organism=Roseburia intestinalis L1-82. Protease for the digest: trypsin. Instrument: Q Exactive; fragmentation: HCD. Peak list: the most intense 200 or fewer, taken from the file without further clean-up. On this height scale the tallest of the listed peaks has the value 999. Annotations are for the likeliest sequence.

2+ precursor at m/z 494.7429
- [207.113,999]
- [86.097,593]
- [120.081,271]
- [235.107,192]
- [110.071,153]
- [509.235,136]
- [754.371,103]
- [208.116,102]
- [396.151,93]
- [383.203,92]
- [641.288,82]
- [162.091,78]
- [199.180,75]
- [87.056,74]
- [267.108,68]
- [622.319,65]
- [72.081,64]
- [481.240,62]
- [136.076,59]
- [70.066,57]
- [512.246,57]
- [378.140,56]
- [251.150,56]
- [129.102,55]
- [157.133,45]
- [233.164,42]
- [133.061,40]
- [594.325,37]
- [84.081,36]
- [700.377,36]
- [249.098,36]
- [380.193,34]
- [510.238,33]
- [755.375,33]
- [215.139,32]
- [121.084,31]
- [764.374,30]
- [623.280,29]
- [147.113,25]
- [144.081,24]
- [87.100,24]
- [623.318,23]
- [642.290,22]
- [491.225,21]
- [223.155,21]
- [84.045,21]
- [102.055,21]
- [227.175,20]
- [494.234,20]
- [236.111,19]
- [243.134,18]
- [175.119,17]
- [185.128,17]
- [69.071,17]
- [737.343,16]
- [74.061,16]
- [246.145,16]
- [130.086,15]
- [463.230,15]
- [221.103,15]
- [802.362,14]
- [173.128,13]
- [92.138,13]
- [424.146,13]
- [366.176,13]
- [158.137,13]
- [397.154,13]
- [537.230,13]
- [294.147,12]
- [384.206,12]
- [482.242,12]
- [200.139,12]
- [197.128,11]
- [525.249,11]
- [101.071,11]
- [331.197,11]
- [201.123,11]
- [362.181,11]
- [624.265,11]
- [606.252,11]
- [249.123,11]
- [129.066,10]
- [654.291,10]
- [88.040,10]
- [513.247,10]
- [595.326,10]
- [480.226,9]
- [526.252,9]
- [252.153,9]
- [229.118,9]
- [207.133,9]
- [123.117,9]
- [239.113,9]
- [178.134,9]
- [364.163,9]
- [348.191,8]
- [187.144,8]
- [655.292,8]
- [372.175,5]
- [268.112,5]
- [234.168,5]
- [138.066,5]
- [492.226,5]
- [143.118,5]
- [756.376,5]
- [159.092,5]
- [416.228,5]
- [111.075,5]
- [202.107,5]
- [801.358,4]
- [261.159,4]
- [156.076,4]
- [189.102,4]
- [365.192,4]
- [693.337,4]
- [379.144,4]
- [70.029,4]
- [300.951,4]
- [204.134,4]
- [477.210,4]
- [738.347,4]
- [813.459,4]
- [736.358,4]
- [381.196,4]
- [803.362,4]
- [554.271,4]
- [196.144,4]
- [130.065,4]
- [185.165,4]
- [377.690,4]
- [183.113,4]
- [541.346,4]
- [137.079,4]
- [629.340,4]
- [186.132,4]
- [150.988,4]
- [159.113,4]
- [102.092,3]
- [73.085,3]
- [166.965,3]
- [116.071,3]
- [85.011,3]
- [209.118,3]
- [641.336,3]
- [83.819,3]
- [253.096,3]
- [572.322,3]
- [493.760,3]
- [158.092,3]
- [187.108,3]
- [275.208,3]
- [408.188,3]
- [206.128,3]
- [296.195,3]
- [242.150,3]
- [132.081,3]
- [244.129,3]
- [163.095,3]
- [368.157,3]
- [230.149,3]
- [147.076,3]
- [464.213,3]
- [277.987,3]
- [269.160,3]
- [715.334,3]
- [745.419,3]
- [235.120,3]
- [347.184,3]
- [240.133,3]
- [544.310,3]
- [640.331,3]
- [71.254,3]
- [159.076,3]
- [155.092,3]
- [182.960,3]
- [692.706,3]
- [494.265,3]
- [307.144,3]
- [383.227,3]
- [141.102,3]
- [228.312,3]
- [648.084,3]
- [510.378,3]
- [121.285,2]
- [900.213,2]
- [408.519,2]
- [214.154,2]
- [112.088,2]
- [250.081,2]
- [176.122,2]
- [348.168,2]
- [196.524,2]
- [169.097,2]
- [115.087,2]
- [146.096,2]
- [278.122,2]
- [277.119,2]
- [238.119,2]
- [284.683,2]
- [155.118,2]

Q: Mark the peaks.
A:
y(1) +N	133.061
y(2) +L	246.145
y(3) +H	383.203
y(4) +E	512.246
y(5) +E	641.288
y(6) +I	754.371
y(6)^2+	377.690
b(2) +SF	235.107
b(3) +I	348.191
b(6)^2+ +EEH	372.175
y(2)-NH3	229.118
y(3)-H2O	365.192
y(3)-NH3	366.176
y(4)-H2O	494.234
y(5)-H2O	623.280
y(5)-NH3	624.265
y(6)-H2O	736.358
y(6)-NH3	737.343
a(2)	207.113
int. IE-CO	215.139
int. HL-CO	223.155
int. FI-CO	233.164
int. EH-CO	239.113
int. IE	243.134
int. EH-H2O	249.098
int. HL	251.150
int. FI	261.159
int. EH	267.108
int. EHL-H2O	362.181
int. EEH-H2O	378.140
int. EHL	380.193
int. EEH	396.151
int. IEEH	509.235
immonium E-H2O	84.045
immonium L/I	86.097
immonium N	87.056
immonium E	102.055
immonium H	110.071
immonium F	120.081
immonium L/I 13C	87.100
immonium H 13C	111.075
immonium F 13C	121.084
a(2) 13C	208.116
a(2) 13C2	209.118
int. FI-CO 13C	234.168
b(2) 13C	236.111
int. HL 13C	252.153
int. EH 13C	268.112
int. EEH-H2O 13C	379.144
int. EHL 13C	381.196
y(3) 13C	384.206
int. EEH 13C	397.154
int. IEEH 13C	510.238
y(4) 13C	513.247
y(5) 13C	642.290
y(6)-NH3 13C	738.347
y(6) 13C	755.375
y(6) 13C2	756.376

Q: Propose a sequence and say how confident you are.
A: SFIEEHLN (confidence 99%)